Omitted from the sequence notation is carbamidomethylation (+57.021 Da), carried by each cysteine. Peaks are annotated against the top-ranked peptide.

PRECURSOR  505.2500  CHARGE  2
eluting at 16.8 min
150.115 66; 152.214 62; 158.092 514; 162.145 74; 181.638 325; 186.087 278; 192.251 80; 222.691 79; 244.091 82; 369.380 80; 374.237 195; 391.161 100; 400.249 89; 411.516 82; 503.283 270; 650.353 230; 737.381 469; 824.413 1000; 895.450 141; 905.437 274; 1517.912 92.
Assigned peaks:
374.24	y3 +NIK
503.28	y4 +E
650.35	y5 +F
737.38	y6 +S
824.41	y7 +S
895.45	y8 +A
186.09	b2 +NA
158.09	a2
244.09	EN internal
391.16	FEN internal
Peptide matches:
- NASSFENIK (0.99)
Monoisotopic mass: 1008.4876 Da; Mass error: -2.2 ppm; Share of listed intensity explained: 72%; From protein: Ypt/Rab-type GTPase YPT7 (YPT7, P32939); Measured neutral mass: 1008.485 Da; Termini: one end was not made by the enzyme; Residues the ladder does not order: N7-K9

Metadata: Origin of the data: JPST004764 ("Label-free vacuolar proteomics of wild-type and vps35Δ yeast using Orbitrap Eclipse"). The sample under study is from Saccharomyces cerevisiae. Recorded for this sample: strain: BY4741; material: isolated vacuoles; genotype: wild type; time: stationary phase. The protease used was trypsin. Mass spectrometer: Orbitrap Eclipse. Fragmentation method: HCD.